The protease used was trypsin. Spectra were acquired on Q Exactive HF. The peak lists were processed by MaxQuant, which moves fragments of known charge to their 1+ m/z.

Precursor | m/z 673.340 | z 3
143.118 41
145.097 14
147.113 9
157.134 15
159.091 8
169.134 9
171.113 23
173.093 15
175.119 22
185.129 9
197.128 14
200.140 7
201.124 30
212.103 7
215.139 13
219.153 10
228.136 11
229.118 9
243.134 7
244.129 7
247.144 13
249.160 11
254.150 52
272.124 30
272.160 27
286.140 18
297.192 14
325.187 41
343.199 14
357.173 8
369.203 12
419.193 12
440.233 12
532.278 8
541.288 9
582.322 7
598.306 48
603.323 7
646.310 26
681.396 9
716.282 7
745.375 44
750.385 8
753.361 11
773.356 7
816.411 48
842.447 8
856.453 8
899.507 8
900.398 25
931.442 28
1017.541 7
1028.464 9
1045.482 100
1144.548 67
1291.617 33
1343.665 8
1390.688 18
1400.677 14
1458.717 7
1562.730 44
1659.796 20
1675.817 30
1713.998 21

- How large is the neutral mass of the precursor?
  2016.998 Da, from (m/z − 1.00728) × 3.

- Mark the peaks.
  175.119 is y1 +R, 369.203 is y2 +H[Carbamidomethyl], 440.233 is y3 +A, 541.288 is y4 +T, 598.306 is y5 +G, 745.375 is y6 +F, 816.411 is y7 +A, 931.442 is y8 +D, 1045.482 is y9 +N, 1144.548 is y10 +V, 1291.617 is y11 +F, 646.310 is y11++, 1390.688 is y12 +V, 753.361 is y13++ +D, 1562.730 is y14 +G, 1675.817 is y15 +L, 171.113 is b2 +GL, 272.160 is b3 +T, 343.199 is b4 +A, 1028.464 is y9-NH3, 773.356 is y14-NH3++, 254.150 is b3-H2O, 325.187 is b4-H2O, 856.453 is b9-H2O, 143.118 is a2, 145.097 is internal TA-CO, 157.134 is internal AL-CO, 173.093 is internal TA, 185.129 is internal AL, 197.128 is internal LT-H2O, 215.139 is internal LT, 247.144 is internal VF, 272.124 is internal GDV, 286.140 is internal LGD, 419.193 is internal GDVF

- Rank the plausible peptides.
  GLTALGDVFVNDAFGTAH[Carbamidomethyl]R
Probability: 0.90

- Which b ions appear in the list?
  b2, b3 and b4.